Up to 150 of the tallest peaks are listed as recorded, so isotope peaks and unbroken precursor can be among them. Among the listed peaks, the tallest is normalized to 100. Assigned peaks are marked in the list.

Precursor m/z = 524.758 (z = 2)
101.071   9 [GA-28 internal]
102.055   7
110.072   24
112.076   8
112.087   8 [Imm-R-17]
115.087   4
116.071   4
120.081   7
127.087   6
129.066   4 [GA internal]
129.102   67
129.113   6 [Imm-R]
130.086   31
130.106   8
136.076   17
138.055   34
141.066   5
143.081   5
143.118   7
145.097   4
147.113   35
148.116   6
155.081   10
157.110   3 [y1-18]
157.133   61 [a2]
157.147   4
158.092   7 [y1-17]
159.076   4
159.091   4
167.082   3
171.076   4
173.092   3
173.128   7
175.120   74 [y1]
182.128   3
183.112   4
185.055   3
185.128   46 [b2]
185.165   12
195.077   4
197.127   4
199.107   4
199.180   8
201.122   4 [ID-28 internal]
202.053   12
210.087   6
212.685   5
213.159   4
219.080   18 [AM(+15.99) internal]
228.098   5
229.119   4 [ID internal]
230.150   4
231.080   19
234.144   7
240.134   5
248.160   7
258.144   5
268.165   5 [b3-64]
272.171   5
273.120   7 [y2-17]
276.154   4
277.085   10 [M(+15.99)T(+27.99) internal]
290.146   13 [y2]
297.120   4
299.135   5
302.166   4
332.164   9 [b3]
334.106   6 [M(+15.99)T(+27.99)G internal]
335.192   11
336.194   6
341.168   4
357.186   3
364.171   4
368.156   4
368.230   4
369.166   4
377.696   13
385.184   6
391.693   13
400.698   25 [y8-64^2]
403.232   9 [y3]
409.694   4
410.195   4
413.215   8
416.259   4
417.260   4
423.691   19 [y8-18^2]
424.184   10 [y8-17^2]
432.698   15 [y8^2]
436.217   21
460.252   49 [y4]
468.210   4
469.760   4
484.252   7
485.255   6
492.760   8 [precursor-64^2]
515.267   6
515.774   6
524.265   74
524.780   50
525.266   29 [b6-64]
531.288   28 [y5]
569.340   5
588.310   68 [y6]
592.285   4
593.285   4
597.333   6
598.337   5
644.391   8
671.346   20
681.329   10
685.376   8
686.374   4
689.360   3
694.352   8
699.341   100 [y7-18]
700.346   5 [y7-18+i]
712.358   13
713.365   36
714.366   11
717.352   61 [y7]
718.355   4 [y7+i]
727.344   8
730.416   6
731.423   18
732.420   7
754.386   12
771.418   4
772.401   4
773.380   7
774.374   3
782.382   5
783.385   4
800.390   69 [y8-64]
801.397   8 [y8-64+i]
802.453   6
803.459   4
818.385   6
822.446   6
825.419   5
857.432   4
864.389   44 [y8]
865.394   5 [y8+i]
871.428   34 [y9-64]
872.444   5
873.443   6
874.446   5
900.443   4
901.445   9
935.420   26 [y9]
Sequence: LAM(+15.99)T(+27.99)GAGIDR
Match probability: 0.90
Modifications: oxidation on M3 and formylation on T4; Explained intensity: 47%; Bond coverage: 9 of 9; Residues the ladder does not order: none

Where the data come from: Organism: Mus musculus. Conditions of this sample: genotype: wild type; material: heart; extract: integral membrane fraction (carbonate-extracted); time: adult. Cleavage enzyme: trypsin.